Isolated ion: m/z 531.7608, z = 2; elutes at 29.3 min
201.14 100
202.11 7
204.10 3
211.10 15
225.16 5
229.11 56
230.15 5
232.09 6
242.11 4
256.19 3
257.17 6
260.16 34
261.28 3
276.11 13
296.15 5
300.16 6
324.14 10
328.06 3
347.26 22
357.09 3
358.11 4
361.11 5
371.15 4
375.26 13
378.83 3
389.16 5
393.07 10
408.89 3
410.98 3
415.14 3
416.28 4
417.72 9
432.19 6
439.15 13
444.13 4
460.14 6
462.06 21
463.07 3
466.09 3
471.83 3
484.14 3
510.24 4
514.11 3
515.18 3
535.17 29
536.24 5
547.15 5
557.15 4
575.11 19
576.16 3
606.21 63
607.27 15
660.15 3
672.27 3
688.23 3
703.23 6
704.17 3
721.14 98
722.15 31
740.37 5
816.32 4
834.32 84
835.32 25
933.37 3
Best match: EVLDAC(cam)DIK
How sure: 99%
PTMs: carbamidomethylation on C6; Calculated monoisotopic mass: 1061.5063 Da; Bonds covered: 7 of 8; From protein: Malonyl CoA-acyl carrier protein transacylase (fabD, P71019); Residues: 214-222; Order not shown by the fragments: I8-K9
Annotation:
260.16 → y2
375.26 → y3
535.17 → y4
606.21 → y5
721.14 → y6
361.11 → y6 2+
834.32 → y7
417.72 → y7 2+
933.37 → y8
229.11 → b2
688.23 → b6
242.11 → y2-H2O
357.09 → y3-H2O
358.11 → y3-NH3
703.23 → y6-H2O
816.32 → y7-H2O
211.10 → b2-H2O
324.14 → b3-H2O
439.15 → b4-H2O
510.24 → b5-H2O
201.14 → a2
536.24 → y4 13C
607.27 → y5 13C
722.15 → y6 13C
835.32 → y7 13C

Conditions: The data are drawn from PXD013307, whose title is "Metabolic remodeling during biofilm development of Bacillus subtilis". This sample is of Bacillus subtilis subsp. subtilis NCIB 3610 = ATCC 6051 = DSM 10 origin. Recorded for this sample: strain: NCIB 3610; material: pellicle biofilm cells; time: 32 h. The proteins were cleaved with trypsin. The fragmentation method was HCD. Expect fragment mass errors of up to 0.5 m/z.